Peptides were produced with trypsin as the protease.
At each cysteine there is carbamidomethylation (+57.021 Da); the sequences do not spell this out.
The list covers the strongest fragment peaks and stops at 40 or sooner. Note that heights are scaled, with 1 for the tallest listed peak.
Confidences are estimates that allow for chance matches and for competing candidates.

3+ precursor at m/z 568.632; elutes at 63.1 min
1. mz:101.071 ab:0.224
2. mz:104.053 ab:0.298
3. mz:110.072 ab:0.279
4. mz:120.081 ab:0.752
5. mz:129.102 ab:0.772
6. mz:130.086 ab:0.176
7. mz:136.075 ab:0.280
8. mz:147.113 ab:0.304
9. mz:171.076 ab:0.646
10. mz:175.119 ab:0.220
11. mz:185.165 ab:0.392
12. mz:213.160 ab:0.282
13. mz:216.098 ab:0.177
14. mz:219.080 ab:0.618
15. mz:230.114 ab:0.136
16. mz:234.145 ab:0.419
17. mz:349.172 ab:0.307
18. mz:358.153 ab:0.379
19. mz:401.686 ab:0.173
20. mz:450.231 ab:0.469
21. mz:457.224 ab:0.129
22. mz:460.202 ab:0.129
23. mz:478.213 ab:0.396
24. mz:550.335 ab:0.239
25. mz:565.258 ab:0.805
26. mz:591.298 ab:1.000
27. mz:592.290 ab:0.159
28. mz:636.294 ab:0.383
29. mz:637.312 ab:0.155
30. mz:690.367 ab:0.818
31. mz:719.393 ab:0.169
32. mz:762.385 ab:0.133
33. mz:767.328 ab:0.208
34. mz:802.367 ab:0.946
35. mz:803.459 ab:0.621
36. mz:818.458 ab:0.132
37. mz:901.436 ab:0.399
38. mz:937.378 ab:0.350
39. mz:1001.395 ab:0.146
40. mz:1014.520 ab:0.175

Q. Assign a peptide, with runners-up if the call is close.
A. {"KQSQSQDVLVLEDSK": "99%"}

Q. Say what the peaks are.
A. Imm-Q (101.071), b2-H2O²⁺ (120.081), y1-H2O (129.102), y1-NH3 (130.086), y1 (147.113), VL-CO internal (185.165), VL internal (213.160), QS internal (216.098), y2 (234.145), y3 (349.172), b7²⁺ (401.686), y4-H2O (460.202), y4 (478.213), y5 (591.298), y6 (690.367), b7 (802.367), b8 (901.436), b9 (1014.520)
Probably mixed in: DMGYHVSMM[Oxidation]ADSTSR (3+), giving y1 (175.119), y4 (450.231), y5 (565.258), y6 (636.294), y9 (1001.395)